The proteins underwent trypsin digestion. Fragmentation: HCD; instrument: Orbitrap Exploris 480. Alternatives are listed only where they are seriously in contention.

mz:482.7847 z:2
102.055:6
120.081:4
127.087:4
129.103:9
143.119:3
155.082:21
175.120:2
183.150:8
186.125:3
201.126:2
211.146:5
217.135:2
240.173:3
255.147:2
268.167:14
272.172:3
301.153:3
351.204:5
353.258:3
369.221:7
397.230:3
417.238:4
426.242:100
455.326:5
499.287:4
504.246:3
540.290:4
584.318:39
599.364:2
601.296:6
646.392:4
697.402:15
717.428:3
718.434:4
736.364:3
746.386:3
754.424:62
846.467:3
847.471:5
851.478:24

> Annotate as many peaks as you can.
175.120 is y1 +R, 272.172 is y2 +P, 584.318 is y5 +TPN, 697.402 is y6 +I, 754.424 is y7 +G, 851.478 is y8 +P, 426.242 is y8++, 211.146 is b2 +IP, 268.167 is b3 +G, 255.147 is y2-NH3, 417.238 is y8-H2O++, 183.150 is a2, 240.173 is a3, 127.087 is int PG-CO, 155.082 is int PG

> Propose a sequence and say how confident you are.
IPGITPNPR
Confidence: secure, 99%

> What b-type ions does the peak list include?
b2 and b3.

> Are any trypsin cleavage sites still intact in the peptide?
Count: 0.

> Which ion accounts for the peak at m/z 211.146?
The identity of the m/z 211.146 peak is b2: the first 2 residues (IP), charge 1+.

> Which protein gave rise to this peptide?
Nicotinate phosphoribosyltransferase (GFC01_15205, A0A6N7ITY7, Desulfofundulus thermobenzoicus), residues 333 to 341 (not unique: other genes encoding it, 1).